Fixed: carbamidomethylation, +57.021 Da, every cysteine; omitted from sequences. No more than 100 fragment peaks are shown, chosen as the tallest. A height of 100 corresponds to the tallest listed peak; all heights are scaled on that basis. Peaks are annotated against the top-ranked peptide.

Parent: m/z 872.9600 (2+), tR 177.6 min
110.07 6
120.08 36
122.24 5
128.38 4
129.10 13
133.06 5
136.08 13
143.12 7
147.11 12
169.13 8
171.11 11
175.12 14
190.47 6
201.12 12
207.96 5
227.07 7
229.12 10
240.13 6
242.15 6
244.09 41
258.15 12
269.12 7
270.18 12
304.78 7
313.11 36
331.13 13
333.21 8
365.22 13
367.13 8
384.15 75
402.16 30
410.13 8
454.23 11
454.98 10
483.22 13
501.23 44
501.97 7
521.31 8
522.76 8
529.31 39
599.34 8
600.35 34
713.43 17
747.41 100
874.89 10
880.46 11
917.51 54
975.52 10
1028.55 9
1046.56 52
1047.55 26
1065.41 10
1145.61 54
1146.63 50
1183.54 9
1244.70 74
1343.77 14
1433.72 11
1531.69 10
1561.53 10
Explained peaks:
ion	m/z
y7	747.41
b4-H2O	384.15
y12	1244.70
y11	1145.61
y9	917.51
y10	1046.56
b5	501.23
b2	244.09
b3-H2O	313.11
imm F	120.08
b4	402.16
y13	1343.77
y3	365.22
y1-H2O	129.10
b5-H2O	483.22
b3	331.13
int. SAV	258.15
y1	147.11
int. VQ[Deamidated]-CO	201.12
int. AVV	270.18
int. PEGVA	454.23
int. AV	171.11
b15-H2O	1433.72
int. VQ[Deamidated]	229.12
y10-H2O	1028.55
y5	521.31
int. AV-CO	143.12
b2-NH3	227.07
int. SAV-H2O	240.13
Peptide call: DQSAVVVQ[Deamidated]GLPEGVAFK 99%
PTMs: deamidation on Q8; Chemical formula: C78H125N19O26; Matched intensity: 68%; Backbone bonds with an ion: 11 of 16; Protein: General transcription factor II-I (GTF2I, P78347); Residues: 144-160; Species: Homo sapiens

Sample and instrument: Source species: Homo sapiens. Recorded for this sample: strain: HEK293T; material: cells; method: Q Exactive, data-dependent MS/MS. Cleavage enzyme: trypsin. Fragment ions were generated by HCD.